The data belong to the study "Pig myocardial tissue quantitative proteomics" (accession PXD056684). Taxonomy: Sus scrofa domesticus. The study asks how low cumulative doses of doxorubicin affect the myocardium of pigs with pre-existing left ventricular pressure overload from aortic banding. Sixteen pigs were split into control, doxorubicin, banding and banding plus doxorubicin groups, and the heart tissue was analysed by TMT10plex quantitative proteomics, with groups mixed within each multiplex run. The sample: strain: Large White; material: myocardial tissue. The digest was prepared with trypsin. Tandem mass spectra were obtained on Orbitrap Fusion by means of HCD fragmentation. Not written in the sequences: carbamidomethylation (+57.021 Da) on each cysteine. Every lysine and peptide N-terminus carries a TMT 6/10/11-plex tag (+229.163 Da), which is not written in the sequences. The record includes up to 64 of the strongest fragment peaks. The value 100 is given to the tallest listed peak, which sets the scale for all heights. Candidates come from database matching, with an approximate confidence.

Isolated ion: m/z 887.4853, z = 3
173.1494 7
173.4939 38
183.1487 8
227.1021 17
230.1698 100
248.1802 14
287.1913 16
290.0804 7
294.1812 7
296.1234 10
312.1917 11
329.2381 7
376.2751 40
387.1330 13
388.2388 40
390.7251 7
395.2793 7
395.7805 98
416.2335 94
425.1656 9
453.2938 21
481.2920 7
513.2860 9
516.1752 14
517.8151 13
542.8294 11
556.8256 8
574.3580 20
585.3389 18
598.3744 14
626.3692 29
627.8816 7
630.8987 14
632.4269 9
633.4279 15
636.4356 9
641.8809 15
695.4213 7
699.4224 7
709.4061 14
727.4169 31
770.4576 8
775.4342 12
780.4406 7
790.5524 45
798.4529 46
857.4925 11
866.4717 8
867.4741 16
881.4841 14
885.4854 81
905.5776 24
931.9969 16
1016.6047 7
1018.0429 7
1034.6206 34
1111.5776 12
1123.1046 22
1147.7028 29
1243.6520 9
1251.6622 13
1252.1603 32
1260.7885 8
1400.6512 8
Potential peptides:
#1 GEPLTASPECEIIEDGKK (0.99)
Calculated monoisotopic mass: 2659.4347 Da; Matched intensity: 79%; Bond coverage: 15 of 17; Order taken from the database: P8-E9, G16-K17
Fragment ions: 376.28 -> y1 +K; 790.55 -> y3 +GK; 395.78 -> y3 2+; 905.58 -> y4 +D; 453.29 -> y4 2+; 1034.62 -> y5 +E; 517.82 -> y5 2+; 1147.70 -> y6 +I; 574.36 -> y6 2+; 1260.79 -> y7 +I; 630.90 -> y7 2+; 695.42 -> y8 2+ +E; 775.43 -> y9 2+ +C; 932.00 -> y12 2+ +SPE; 1018.04 -> y14 2+ +TA; 1123.10 -> y16 2+ +PL; 287.19 -> b1 +G; 416.23 -> b2 +E; 513.29 -> b3 +P; 626.37 -> b4 +L; 727.42 -> b5 +T; 798.45 -> b6 +A; 885.49 -> b7 +S; 1111.58 -> b9 +PE; 1400.65 -> b11 +CE; 1016.60 -> y5-H2O; 709.41 -> b5-H2O; 780.44 -> b6-H2O; 867.47 -> b7-H2O; 388.24 -> a2; 598.37 -> a4; 699.42 -> a5; 770.46 -> a6; 857.49 -> a7; 881.48 -> precursor-H2O 3+; 227.10 -> int(EP); 290.08 -> int(EC); 294.18 -> int(PLT-H2O); 312.19 -> int(PLT); 387.13 -> int(PEC); 516.18 -> int(PECE); 230.17 -> whole tag